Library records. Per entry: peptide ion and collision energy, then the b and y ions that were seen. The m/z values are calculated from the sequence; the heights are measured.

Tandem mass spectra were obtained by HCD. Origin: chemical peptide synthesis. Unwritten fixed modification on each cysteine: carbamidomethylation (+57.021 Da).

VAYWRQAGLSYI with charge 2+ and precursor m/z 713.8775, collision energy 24
132.102 = 0.080 y1
171.113 = 0.120 b2
295.165 = 0.750 y2
334.176 = 0.120 b3
382.197 = 0.320 y3
466.741 = 0.030 b8++
495.281 = 0.060 y4
520.255 = 0.040 b4
523.283 = 0.140 b9++
552.303 = 0.100 y5
566.799 = 0.330 b10++
623.340 = 0.050 y6
628.825 = 0.280 y10++
648.330 = 0.240 b11++
664.343 = 0.030 y11++
676.357 = 0.090 b5
751.398 = 0.040 y7
804.415 = 0.070 b6
875.452 = 0.340 b7
907.500 = 0.180 y8
932.474 = 0.180 b8
1045.558 = 0.860 b9
1093.579 = 0.220 y9
1132.590 = 1.000 b10
1256.642 = 0.200 y10
1295.653 = 0.180 b11
1327.679 = 0.050 y11

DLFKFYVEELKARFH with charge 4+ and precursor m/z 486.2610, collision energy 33
156.077 = 0.330 y1
229.118 = 0.350 b2
265.645 = 0.020 y4++
303.145 = 0.070 y2
329.693 = 0.130 y5++
376.187 = 0.070 b3
376.877 = 0.030 y9+++
386.235 = 0.320 y6++
450.756 = 0.170 y7++
459.246 = 0.110 y3
480.254 = 0.010 y11+++
504.282 = 0.060 b4
515.277 = 0.670 y8++
522.952 = 0.230 y12+++
530.283 = 0.420 y4
547.300 = 0.020 b13+++
564.812 = 0.540 y9++
571.975 = 0.360 y13+++
609.670 = 0.020 y14+++
646.343 = 0.380 y10++
651.350 = 0.310 b5
658.378 = 0.280 y5
719.878 = 1.000 y11++
771.462 = 0.120 y6
783.925 = 0.100 y12++
814.413 = 0.140 b6
900.505 = 0.060 y7
913.482 = 0.010 b7
1029.548 = 0.070 y8
1128.616 = 0.040 y9

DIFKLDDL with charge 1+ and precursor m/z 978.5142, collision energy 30
132.102 = 0.100 y1
229.118 = 0.950 b2
376.187 = 0.470 b3
504.282 = 0.560 b4
603.335 = 0.800 y5
617.366 = 1.000 b5
732.393 = 0.720 b6
750.403 = 0.520 y6
847.420 = 0.380 b7